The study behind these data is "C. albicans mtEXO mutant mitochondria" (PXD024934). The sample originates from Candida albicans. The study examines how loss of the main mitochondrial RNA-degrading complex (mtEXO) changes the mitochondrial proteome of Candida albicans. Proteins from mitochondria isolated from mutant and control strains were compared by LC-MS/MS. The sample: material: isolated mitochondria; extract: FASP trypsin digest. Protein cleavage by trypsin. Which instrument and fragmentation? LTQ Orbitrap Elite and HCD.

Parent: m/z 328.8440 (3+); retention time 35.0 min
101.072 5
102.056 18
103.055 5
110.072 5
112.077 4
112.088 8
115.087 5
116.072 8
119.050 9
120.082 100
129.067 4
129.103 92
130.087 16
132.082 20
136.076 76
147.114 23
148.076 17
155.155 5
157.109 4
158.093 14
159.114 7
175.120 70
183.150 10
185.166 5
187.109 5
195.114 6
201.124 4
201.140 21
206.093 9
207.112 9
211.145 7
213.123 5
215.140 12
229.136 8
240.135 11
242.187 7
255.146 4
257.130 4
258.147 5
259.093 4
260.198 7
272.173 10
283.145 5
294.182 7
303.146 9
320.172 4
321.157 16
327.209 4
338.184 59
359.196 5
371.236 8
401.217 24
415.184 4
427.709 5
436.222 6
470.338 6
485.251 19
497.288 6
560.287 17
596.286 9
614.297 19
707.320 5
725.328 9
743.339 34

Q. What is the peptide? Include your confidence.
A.
  LKEEFYR (very strong)

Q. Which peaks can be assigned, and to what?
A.
immonium E: 102.056
immonium R-NH3: 112.088
immonium F: 120.082
immonium Y: 136.076
y_1-H2O+: 157.109
y_1-NH3+: 158.093
y_1+: 175.120
int(KE-H2O): 240.135
b_2+: 242.187
int(KE): 258.147
int(EE): 259.093
y_2-H2O+: 320.172
y_2-NH3+: 321.157
y_2+: 338.184
y_6-NH3++: 427.709
y_6++: 436.222
y_3+: 485.251
y_4-H2O+: 596.286
y_4+: 614.297
y_5-H2O+: 725.328
y_5+: 743.339

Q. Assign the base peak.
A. m/z 120.082 is immonium F: the immonium ion of phenylalanine.

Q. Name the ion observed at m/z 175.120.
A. You are looking at y_1+ at m/z 175.120, which corresponds to the last residue (R), charge 1+.

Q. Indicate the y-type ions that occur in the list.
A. y1, y2, y3, y4, y5 and y6.